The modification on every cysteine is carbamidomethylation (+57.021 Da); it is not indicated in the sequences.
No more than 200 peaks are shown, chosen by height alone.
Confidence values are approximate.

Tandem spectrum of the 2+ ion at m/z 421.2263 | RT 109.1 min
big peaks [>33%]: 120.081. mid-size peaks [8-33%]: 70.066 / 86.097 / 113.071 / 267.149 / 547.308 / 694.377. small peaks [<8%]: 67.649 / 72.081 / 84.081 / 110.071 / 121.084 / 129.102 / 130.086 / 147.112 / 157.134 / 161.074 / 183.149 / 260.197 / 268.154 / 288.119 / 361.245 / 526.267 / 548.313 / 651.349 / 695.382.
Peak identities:
147.112,y1 +K
260.197,y2 +I
361.245,y3 +T
547.308,y5 +GE
694.377,y6 +F
129.102,y1-H2O
130.086,y1-NH3
267.149,a2
288.119,int. GET
84.081,imm. K-NH3
86.097,imm. L/I
120.081,imm. F
121.084,imm. F M+1
268.154,a2 M+1
548.313,y5 M+1
695.382,y6 M+1
Rank 1: FFGETIK
How sure: 0.99
Chemical formula: C41H60N8O11
Calculated mass: 840.4382 Da
Precursor mass error: -0.1 ppm
Share of listed intensity explained: 83%
Protein: Fructose-1,6-bisphosphate aldolase (fba, Q88D67)
Organism: Pseudomonas putida
Observed mass: 840.438 Da
Residues whose order the peaks leave open: G3-E4

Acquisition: The sample originates from Pseudomonas putida KT2440. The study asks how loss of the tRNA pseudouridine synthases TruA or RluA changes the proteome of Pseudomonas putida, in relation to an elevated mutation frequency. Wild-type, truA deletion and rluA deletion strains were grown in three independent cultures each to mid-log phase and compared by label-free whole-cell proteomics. Sample conditions: strain: PaW85 (KT2440 isogenic); material: whole cells; genotype: wild type; medium: M9 glucose + casamino acids; time: mid-log phase. The protease used was trypsin. Note that the instrument was LTQ Orbitrap XL.